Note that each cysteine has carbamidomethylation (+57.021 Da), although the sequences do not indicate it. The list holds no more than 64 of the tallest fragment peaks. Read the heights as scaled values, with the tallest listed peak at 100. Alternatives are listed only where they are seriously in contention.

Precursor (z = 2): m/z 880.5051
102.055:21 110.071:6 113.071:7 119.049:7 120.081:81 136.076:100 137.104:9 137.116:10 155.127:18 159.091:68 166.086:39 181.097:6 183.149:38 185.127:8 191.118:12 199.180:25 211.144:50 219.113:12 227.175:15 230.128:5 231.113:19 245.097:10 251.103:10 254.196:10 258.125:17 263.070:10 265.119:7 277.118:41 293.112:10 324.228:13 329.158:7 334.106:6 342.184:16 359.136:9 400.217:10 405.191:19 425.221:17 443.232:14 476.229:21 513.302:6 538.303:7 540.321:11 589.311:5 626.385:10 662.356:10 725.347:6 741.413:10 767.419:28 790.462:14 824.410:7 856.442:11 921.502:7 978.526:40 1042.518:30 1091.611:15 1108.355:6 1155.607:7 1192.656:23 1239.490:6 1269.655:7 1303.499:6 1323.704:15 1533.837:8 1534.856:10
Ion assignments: 978.526: y9, 767.419: y14++, 199.180: a2, 1192.656: y11, 155.127: y1, 342.184: int PLM, 1323.704: y12, 227.175: b2, 1091.611: y10, 443.232: int PLMT, 790.462: y7, 324.228: b3, 540.321: y5, 400.217: int LSQA, 662.356: y12++, 137.116: y1-H2O, 254.196: y2, 1533.837: y14, 921.502: y8, 110.071: imm H
Putative IDs:
1. ILPLMTIGMHLSQAVK(+8) (confidence 0.99)
Calculated monoisotopic mass: 1758.9980 Da; Error: -1.3 ppm; Matched intensity: 28%; From protein: Bifunctional 3'-5' exonuclease/ATP-dependent helicase WRN (WRN, Q14191); Residues: 1281-1296

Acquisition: Sample organism: Homo sapiens. enzyme=trypsin. MS2 spectra: HCD, acquired on Q Exactive.